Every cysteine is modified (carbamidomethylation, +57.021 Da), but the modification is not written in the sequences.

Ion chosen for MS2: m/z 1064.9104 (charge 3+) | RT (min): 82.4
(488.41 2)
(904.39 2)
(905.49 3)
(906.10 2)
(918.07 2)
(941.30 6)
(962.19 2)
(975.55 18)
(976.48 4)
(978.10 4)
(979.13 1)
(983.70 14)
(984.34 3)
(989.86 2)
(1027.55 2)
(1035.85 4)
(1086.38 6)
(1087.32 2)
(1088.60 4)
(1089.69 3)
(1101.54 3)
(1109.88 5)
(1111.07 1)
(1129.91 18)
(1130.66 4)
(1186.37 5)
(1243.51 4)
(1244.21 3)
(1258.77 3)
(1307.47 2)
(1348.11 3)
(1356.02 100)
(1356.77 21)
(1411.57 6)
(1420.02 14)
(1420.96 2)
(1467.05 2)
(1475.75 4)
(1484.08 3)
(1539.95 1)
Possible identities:
#1 LLQQPQNLSTFINRPALGILPPENFSER: 0.99
Elemental formula: C144H230N40O42
Precursor error: +0.1 ppm
Share of listed intensity explained: 75%
Cleavages seen: 15 of 27
Taxon: Gallus gallus
Order not shown by the fragments: N13-R14, P15-L17, G18-I19, P21-R28
Labelled peaks: 905.49 (y16 2+), 962.19 (y17 2+), 975.55 (y8), 976.48 (y8 iso1), 983.70 (y26-H2O 3+), 989.86 (y26 3+), 1035.85 (y18 2+), 1086.38 (y19 2+), 1088.60 (y9), 1089.69 (y9 iso1), 1109.88 (b20 2+), 1129.91 (y20 2+), 1186.37 (y21 2+), 1243.51 (y22 2+), 1258.77 (y11), 1307.47 (y23 2+), 1356.02 (y24 2+), 1420.02 (y25 2+), 1484.08 (y26 2+), 1539.95 (y14)

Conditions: Origin (species): Gallus gallus. Sample details: material: spermatozoa. Protease used: trypsin. Instrument | LTQ Orbitrap Velos. Expect fragment mass errors of up to 0.5 m/z.